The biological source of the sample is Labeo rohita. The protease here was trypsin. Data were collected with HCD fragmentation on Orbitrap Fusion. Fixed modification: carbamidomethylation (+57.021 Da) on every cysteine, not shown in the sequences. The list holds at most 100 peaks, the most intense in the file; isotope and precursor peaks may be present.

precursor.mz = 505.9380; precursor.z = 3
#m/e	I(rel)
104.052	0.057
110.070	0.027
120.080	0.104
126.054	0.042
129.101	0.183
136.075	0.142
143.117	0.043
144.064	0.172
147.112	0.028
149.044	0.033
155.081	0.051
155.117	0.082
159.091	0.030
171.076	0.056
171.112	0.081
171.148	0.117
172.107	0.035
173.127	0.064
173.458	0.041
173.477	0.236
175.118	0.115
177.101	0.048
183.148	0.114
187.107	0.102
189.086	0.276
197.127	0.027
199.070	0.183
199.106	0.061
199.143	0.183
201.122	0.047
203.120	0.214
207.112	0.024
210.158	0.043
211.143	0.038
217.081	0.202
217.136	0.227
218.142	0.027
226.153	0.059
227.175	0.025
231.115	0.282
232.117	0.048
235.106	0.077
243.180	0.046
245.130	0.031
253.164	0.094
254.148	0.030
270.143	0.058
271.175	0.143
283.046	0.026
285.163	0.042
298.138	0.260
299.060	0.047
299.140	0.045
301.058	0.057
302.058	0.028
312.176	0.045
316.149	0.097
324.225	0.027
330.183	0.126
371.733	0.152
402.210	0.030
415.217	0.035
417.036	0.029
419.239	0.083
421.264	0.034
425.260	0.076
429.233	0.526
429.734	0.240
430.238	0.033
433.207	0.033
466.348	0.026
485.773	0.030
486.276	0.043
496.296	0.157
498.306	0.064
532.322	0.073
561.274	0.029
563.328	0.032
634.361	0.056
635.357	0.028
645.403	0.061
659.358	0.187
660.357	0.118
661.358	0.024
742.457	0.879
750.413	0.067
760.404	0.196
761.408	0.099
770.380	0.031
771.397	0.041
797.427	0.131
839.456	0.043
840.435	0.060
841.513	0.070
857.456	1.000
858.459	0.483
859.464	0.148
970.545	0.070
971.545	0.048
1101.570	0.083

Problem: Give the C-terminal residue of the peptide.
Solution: Residue: arginine (R).

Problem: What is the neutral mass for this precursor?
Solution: 1514.792 Da, the result of (m/z minus 1.00728) times 3.

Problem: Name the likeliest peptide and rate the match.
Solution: DTVVMIPTYALHR
ID confidence: firm

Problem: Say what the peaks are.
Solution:
  175.118 y1
  312.176 y2
  425.260 y3
  496.296 y4
  659.358 y5
  330.183 y5^2+
  760.404 y6
  857.456 y7
  429.233 y7^2+
  970.545 y8
  485.773 y8^2+
  217.081 b2
  316.149 b3
  415.217 b4
  840.435 y7-17
  199.070 b2-18
  298.138 b3-18
  189.086 a2
  171.112 int. PT-28
  171.148 int. VV-28
  173.127 int. TV-28
  183.148 int. IP-28
  199.106 int. PT
  199.143 int. VV
  201.122 int. TV
  203.120 int. VM-28
  207.112 int. YA-28
  211.143 int. IP
  217.136 int. MI-28
  231.115 int. VM
  235.106 int. YA
  245.130 int. MI
  433.207 int. PTYA
  104.052 Imm-M
  110.070 Imm-H
  136.075 Imm-Y
  218.142 int. MI-28 iso1
  232.117 int. VM iso1
  299.140 b3-18 iso1
  429.734 y7^2+ iso1
  430.238 y7^2+ iso2
  660.357 y5 iso1
  661.358 y5 iso2
  761.408 y6 iso1
  858.459 y7 iso1
  859.464 y7 iso2
  971.545 y8 iso1

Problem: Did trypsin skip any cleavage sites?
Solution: No missed sites.